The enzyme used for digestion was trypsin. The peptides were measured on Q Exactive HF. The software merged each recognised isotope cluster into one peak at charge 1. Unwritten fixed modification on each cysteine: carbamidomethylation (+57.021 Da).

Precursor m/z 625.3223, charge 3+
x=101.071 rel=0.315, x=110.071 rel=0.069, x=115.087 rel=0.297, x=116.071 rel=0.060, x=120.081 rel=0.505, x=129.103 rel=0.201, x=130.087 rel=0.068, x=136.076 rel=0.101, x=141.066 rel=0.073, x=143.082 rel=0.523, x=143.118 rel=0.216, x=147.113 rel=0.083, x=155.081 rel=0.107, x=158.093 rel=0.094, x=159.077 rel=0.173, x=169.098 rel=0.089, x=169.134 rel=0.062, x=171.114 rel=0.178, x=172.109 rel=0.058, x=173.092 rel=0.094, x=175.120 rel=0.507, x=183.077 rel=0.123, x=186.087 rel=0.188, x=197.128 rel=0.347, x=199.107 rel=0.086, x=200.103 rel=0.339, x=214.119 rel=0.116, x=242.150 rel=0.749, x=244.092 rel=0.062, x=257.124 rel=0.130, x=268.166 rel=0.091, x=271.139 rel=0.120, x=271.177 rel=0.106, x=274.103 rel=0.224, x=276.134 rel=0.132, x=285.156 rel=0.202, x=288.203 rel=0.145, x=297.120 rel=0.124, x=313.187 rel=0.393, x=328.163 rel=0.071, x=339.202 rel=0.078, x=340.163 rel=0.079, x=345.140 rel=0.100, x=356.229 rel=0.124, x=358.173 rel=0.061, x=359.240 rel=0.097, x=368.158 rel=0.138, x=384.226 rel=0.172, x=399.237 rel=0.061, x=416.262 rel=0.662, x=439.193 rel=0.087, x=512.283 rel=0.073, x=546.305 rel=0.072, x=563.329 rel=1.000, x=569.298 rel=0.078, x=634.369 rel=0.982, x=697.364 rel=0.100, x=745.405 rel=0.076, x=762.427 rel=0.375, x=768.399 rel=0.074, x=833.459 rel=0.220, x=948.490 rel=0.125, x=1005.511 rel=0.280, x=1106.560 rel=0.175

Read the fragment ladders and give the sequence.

Precursor at m/z 625.3223 and 3+, hence neutral mass 1872.945 Da.

The y series is read from the C-terminus and starts from water plus a proton (19.018):
y1 175.120: +156.102 = R
y2 288.203: +113.083 = L/I
y3 359.240: +71.037 = A
y4 416.262: +57.022 = G
y5 563.329: +147.067 = F
y6 634.369: +71.040 = A
y7 762.427: +128.058 = Q
y8 833.459: +71.032 = A
y9 948.490: +115.031 = D
y10 1005.511: +57.021 = G
y11 1106.560: +101.049 = T
From the last y ion to the intact peptide (MH+): 767.39 = a gap (residues unknown)

The b ladder begins at 1.007 (a proton) and is read from the N-terminus:
b2 143.082: +142.075 = a gap consistent with A + A
b3 242.150: +99.068 = V
b4 313.187: +71.037 = A
b5 384.226: +71.039 = A
b6 512.283: +128.057 = Q
b(n) 697.364: +185.081 = a gap that may be A + N, or G + Q (this step gives no order)
b(n) 768.399: +71.035 = A

What the steps support is [gap 142.075]VAAQ[gap 185.081]ATGDAQAFGALR; they leave the rest open. Leu and Ile weigh the same, so both are written L.

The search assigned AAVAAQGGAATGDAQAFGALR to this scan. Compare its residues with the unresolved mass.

- AA: calculated 142.074, observed 142.075
- GGA: calculated 185.080, observed 185.081
Total: 1872.944 Da calculated, 1872.945 Da from the precursor.

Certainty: very high
Matched peaks:
101.07,immonium Q
115.09,a2
120.08,immonium F
141.07,int(TG-18)
143.08,b2
143.12,int(AV-28)
155.08,int(AT-18)
158.09,y1-17
159.08,int(TG)
171.11,int(AV)
172.11,int(AQ-28)
173.09,int(AT)
175.12,y1
186.09,int(QG)
200.10,int(AQ)
242.15,b3
244.09,int(GDA)
257.12,int(AQG)
271.14,int(AAQ)
271.18,y2-17
274.10,int(TGD)
276.13,int(AFG)
288.20,y2
313.19,b4
328.16,int(AAQG)
345.14,int(ATGD)
356.23,a5
359.24,y3
384.23,b5
399.24,y4-17
416.26,y4
512.28,b6
546.31,y5-17
563.33,y5
634.37,y6
697.36,b9
745.41,y7-17
762.43,y7
768.40,b10
833.46,y8
948.49,y9
1005.51,y10
1106.56,y11